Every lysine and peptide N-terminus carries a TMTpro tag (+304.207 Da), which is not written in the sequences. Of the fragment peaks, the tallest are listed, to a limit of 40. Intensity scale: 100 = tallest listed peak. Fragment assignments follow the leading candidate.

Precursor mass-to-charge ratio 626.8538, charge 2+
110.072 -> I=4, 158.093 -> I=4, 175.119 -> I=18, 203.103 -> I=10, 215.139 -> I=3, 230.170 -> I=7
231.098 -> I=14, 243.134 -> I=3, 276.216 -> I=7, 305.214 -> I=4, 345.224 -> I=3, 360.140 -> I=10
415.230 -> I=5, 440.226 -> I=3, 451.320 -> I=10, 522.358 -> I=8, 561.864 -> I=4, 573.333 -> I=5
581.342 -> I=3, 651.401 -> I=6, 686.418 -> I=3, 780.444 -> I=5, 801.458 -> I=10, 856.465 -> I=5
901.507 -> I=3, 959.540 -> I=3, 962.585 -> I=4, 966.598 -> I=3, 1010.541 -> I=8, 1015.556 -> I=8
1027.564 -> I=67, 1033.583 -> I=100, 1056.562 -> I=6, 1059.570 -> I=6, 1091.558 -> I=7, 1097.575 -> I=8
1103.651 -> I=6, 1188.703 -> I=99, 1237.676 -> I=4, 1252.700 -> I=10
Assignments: 158.093 (y1-NH3); 175.119 (y1); 305.214 (tag ion); 345.224 (y3); 415.230 (y4-NH3); 573.333 (b3-CH4SO); 686.418 (b4-CH4SO); 801.458 (y8); 901.507 (b7-CH4SO); 1252.700 (precursor)
Best match: M[Oxidation]GQLASGIR
Reliability: fairly high
Modifications: oxidation on M1
Molecular formula: C46[13C]7H94N14[15N]2O16S
Cleavages seen: 3 of 8
Observed mass: 1251.693 Da
Residues the ladder does not order: G2-S6, G7-I8

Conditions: organism=Homo sapiens. Heart tissue reduced/alkylated (TCEP, chloroacetamide), SP3 Lys-C/trypsin digestion, TiO2 then Fe-NTA phosphopeptide enrichment, TMTpro labelling, high-pH reversed-phase fractionation into 12 fractions, nanoLC C18 on Q Exactive HF-X, DDA top15 HCD. Protease used: trypsin. MS used: Q Exactive HF-X. The peak lists were processed by MaxQuant, which moves fragments of known charge to their 1+ m/z.